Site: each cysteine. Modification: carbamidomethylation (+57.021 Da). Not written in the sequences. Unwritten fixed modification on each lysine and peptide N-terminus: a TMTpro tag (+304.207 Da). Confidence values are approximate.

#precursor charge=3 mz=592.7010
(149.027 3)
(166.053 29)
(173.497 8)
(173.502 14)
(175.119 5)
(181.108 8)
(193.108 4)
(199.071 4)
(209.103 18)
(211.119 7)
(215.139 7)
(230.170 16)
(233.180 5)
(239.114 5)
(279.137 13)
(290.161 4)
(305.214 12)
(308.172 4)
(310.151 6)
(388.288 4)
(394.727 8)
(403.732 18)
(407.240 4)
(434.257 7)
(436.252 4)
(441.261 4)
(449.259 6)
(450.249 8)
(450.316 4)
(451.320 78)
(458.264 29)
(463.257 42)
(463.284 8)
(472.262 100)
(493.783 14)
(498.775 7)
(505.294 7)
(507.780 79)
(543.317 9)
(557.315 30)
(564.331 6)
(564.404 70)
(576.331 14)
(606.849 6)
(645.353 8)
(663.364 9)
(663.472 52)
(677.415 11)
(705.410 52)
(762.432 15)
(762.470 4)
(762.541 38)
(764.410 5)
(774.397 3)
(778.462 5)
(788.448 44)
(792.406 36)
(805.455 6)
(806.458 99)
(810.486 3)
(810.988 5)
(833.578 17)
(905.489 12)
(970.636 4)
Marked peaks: 451.32 -> y1 | 564.40 -> y2 | 663.47 -> y3 | 762.54 -> y4 | 833.58 -> y5 | 970.64 -> y6 | 463.28 -> b2 | 705.41 -> b4 | 806.46 -> b5 | 472.26 -> b6++ | 507.78 -> b7++ | 557.32 -> b8++ | 606.85 -> b9++ | 788.45 -> b5-H2O | 463.26 -> b6-H2O++ | 498.78 -> b7-H2O++ | 564.33 -> a3 | 677.42 -> a4 | 778.46 -> a5 | 181.11 -> int(HA-CO) | 209.10 -> int(HA) | 211.12 -> int(TH-CO) | 215.14 -> int(IT) | 239.11 -> int(TH) | 308.17 -> int(HAV) | 310.15 -> int(THA) | 407.24 -> int(HAVV) | 305.21 -> cleaved tag
Call: GTEITHAVVIK
Confidence: secure
Other contenders: none
Mass error: +0.5 ppm
Backbone bonds with an ion: 8 of 10
Observed mass: 1775.081 Da
Order not shown by the fragments: G1-T2, E3-I4

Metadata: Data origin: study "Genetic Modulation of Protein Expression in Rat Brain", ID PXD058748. The sample under study is from Rattus norvegicus. Sample details: material: whole brain. The proteins had been digested by trypsin. The instrument was Orbitrap Fusion, and the fragmentation method was HCD.